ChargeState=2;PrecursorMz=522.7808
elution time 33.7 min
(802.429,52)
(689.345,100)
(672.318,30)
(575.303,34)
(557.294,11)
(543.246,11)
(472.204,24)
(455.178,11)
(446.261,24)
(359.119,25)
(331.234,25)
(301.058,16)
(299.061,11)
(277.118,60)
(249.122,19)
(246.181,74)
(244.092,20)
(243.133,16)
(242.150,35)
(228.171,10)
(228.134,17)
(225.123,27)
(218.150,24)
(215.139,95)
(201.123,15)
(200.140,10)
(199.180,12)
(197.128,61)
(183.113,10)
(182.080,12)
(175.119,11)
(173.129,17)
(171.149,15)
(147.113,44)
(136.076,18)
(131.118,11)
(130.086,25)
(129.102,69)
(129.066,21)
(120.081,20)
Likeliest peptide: EIINEDIAK
Confidence: secure
Runners-up: none close
Calculated monoisotopic mass: 1043.5499 Da | Precursor mass error: -2.7 ppm | Share of listed intensity explained: 60% | Organism: Homo sapiens | Observed mass: 1043.547 Da | Order not shown by the fragments: E1-I2
Peak labels: 129.102 y1-H2O; 130.086 y1-NH3; 147.113 y1; 200.140 y2-H2O; 201.123 y2-NH3; 215.139 a2; 218.150 y2; 225.123 b2-H2O; 228.134 int IN; 243.133 b2; 244.092 int NE; 331.234 y3; 359.119 int NED; 446.261 y4; 472.204 int INED; 557.294 y5-H2O; 575.303 y5; 672.318 y6-NH3; 689.345 y6; 802.429 y7

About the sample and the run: The sample analysed here came from Homo sapiens. Peptides were fragmented with HCD.